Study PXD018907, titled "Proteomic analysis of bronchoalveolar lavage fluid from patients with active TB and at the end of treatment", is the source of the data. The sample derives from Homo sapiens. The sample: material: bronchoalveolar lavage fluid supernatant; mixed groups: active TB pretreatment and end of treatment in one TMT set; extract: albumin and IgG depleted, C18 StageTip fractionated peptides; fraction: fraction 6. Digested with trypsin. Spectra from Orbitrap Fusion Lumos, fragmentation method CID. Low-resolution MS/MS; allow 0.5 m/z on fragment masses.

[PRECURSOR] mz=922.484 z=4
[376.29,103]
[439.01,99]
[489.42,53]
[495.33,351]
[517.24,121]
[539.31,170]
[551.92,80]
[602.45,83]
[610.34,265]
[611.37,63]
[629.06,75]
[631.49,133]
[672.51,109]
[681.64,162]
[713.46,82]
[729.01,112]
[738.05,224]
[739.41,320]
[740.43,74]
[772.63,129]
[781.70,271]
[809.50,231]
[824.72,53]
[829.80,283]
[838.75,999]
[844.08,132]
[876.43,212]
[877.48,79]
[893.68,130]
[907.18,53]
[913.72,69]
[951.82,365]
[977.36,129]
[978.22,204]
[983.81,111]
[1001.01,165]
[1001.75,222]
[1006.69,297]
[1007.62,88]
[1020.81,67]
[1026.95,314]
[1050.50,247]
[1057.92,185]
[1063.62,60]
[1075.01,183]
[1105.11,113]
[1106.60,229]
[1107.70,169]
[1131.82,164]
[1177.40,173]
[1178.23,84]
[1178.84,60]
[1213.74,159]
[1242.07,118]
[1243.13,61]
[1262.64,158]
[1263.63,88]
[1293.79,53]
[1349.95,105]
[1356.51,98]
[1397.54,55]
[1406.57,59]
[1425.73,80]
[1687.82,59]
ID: (tmt)-ATDK(tmt)DITGTLSNPEVFNYGVETHEAYK(tmt)
Assignment confidence: 99%
Modifications: a TMT 6/10/11-plex tag on the N-terminus, a TMT 6/10/11-plex tag on K4 and a TMT 6/10/11-plex tag on K27
Formula: C156[13C]12H259N36[15N]3O53
Share of listed intensity explained: 70%
Protein match: Ribosyldihydronicotinamide dehydrogenase [quinone] (NQO2, P16083)
Position in protein: 51-77
Protein's organism: Homo sapiens
Order taken from the database: A1-D3, K4-D5, G8-T9, P13-E14, G19-V20
Interpreted peaks:
y1 376.29
y5++ 439.01
b5++ 495.33
b3 517.24
y2 539.31
b6++ 551.92
b7++ 602.45
y3 610.34
y3 iso1 611.37
b9++ 681.64
y10++ 713.46
b10++ 738.05
y4 739.41
y4 iso1 740.43
b11++ 781.70
b12++ 838.75
y12++ 844.08
y5 876.43
y5 iso1 877.48
y13++ 893.68
b14++ 951.82
y6 977.36
b23+++ 983.81
b15++ 1001.01
y15++ 1006.69
b24+++ 1026.95
b25+++ 1050.50
y24+++ 1057.92
y16++ 1063.62
b16++ 1075.01
y7 1106.60
y7 iso1 1107.70
b17++ 1131.82
y9 1262.64
y9 iso1 1263.63
y22++ 1349.95
y10 1425.73